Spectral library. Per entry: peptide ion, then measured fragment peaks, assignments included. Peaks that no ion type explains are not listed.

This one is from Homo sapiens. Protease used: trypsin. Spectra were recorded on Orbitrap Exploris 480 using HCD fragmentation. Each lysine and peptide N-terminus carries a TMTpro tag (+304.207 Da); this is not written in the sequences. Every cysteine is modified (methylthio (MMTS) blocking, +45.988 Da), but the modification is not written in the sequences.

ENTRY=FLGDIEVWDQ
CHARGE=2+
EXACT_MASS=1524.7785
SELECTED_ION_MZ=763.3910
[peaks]
120.081 ; intensité 21 (imm(F))
147.077 ; intensité 29 (y1)
159.092 ; intensité 70 (imm(W))
245.077 ; intensité 19 (y2-NH3)
262.104 ; intensité 18 (y2)
452.284 ; intensité 40 (b1)
565.363 ; intensité 30 (b2)
737.415 ; intensité 100 (b4)
979.543 ; intensité 32 (b6)
Confidence in the match: 99%

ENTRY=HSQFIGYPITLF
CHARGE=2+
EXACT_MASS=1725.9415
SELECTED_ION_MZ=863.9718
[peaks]
120.081 ; intensité 100 (imm(F))
136.076 ; intensité 54 (imm(Y))
294.182 ; intensité 54 (internal-PIT-H2O)
305.215 ; intensité 50 (intact tag)
312.193 ; intensité 55 (internal-PIT)
414.278 ; intensité 23 (a1)
442.273 ; intensité 42 (b1)
487.772 ; intensité 86 (b6 2+)
529.305 ; intensité 52 (b2)
639.353 ; intensité 31 (b3-H2O)
657.363 ; intensité 45 (b3)
804.434 ; intensité 58 (b4)
889.520 ; intensité 21 (a5)
917.519 ; intensité 39 (b5)
974.539 ; intensité 55 (b6)
1109.606 ; intensité 28 (a7)
1137.597 ; intensité 29 (b7)
Confidence in the match: 99%